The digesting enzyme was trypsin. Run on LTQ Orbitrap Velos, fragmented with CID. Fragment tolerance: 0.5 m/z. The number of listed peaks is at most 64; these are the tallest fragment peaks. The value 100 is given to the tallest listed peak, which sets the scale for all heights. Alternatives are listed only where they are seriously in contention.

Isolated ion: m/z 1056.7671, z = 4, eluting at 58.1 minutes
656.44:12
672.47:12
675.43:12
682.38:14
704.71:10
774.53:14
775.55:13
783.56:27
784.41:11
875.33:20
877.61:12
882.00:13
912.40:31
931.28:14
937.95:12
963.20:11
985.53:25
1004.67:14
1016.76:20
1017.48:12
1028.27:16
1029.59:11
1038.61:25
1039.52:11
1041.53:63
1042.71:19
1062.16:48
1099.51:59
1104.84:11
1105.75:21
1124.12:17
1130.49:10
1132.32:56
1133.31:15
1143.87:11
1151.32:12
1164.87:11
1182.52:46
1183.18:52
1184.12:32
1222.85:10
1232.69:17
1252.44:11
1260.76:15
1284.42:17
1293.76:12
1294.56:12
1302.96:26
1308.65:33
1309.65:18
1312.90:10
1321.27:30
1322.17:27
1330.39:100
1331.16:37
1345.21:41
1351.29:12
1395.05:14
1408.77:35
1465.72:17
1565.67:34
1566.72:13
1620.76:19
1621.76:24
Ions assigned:
- 675.43: y6
- 774.53: y7
- 1620.76: y15
- 1132.32: y21(2+)
- 1182.52: y22(2+)
- 1330.39: y25(2+)
- 1395.05: y26(2+)
- 656.44: b6
- 912.40: b8
- 1041.53: b9
- 1308.65: b12
- 1565.67: b14
- 1151.32: b21(2+)
- 1252.44: b23(2+)
- 1302.96: b24(2+)
- 1351.29: b25(2+)
- 1293.76: y12 or b24-18(2+)
- 1042.71: b9 isotope
- 1309.65: b12 isotope
- 1566.72: b14 isotope
Best match: AQQQEAQQEPAVQEPVVTPLETTTPTESTTTEVDNATVR
Confidence: probable
Other contenders: nothing close
Modified residues: none; Molecular formula: C176H287N49O71; Error: +0.9 ppm; Matched intensity: 39%; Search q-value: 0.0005; Observed mass: 4223.039 Da